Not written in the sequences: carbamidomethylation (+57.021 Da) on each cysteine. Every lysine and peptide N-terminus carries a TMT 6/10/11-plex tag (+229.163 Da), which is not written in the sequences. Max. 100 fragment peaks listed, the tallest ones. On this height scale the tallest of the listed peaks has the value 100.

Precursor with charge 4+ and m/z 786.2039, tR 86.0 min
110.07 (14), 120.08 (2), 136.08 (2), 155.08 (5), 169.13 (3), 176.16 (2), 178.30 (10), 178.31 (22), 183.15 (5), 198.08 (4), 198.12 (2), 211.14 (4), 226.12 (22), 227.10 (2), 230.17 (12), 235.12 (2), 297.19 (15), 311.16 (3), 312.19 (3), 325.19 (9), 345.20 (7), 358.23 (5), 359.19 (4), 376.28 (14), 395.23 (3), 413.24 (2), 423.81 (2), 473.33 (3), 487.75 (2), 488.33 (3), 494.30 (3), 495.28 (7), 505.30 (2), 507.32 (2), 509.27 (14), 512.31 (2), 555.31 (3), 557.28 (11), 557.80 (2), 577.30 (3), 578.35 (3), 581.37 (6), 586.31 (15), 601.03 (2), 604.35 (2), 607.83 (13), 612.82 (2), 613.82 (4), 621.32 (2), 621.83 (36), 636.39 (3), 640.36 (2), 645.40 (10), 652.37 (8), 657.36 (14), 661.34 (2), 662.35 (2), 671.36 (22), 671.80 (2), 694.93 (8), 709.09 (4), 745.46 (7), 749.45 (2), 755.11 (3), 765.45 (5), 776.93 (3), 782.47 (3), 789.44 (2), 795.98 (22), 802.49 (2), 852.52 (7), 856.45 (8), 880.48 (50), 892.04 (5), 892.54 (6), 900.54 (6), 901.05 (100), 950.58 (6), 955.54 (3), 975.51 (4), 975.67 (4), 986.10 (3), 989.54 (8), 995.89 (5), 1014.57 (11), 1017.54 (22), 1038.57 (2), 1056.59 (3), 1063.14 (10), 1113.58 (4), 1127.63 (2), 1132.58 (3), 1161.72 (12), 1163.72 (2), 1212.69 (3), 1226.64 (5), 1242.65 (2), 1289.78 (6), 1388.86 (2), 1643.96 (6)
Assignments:
y1: 376.28
y3 2+: 423.81
y4: 975.67
y4 2+: 488.33
y6: 1161.72
y6 2+: 581.37
y7: 1289.78
y7 2+: 645.40
y8: 1388.86
y8 2+: 694.93
y9 2+: 745.46
y10 2+: 795.98
y11 2+: 852.52
y12 2+: 901.05
y12 3+: 601.03
y13 2+: 950.58
y14 2+: 986.10
y16 2+: 1063.14
y16 3+: 709.09
b1: 358.23
b2: 505.30
b3: 652.37
b4: 765.45
b5: 880.48
b6: 1017.54
b6 2+: 509.27
b7 2+: 557.80
b8 2+: 586.31
b9: 1242.65
b9 2+: 621.83
b10 2+: 671.36
y7-H2O 2+: 636.39
y12-H2O 2+: 892.04
y12-NH3 2+: 892.54
b8-H2O 2+: 577.30
b9-H2O 2+: 612.82
b10-H2O 2+: 662.35
a6: 989.54
internal PG: 155.08
internal PI-CO: 183.15
internal PI: 211.14
internal PGA: 226.12
internal HP: 235.12
internal PIT: 312.19
internal PGAV: 325.19
internal PITT: 413.24
internal PITTV: 512.31
internal PITTVQ: 640.36
Imm-H: 110.07
Imm-F: 120.08
whole tag: 230.17
Interpretation: QFFIDHPGAVPITTVQGEELKK
ID confidence: 99%
PTMs: only the fixed ones
Molecular formula: C137[13C]12H236N31[15N]3O39
Theoretical neutral mass: 3140.7843 Da
Mass error: +0.7 ppm
Bond coverage: 19 of 21
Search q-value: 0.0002
Source protein: Rac-like GTP-binding protein ARAC6 (ARAC6, Q9SBJ6)
Precursor neutral mass: 3140.786 Da
Residues whose order the peaks leave open: G17-E18, L20-K21

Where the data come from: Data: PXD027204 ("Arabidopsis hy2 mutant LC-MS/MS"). Origin (species): Arabidopsis thaliana. Experimental condition: strain: Col-4; material: seedlings; genotype: wild type; medium: half-strength Murashige and Skoog, 1% sucrose, agar; fraction: 5. enzyme=trypsin. Instrument used: Orbitrap Fusion Lumos. Fragmentation used: HCD.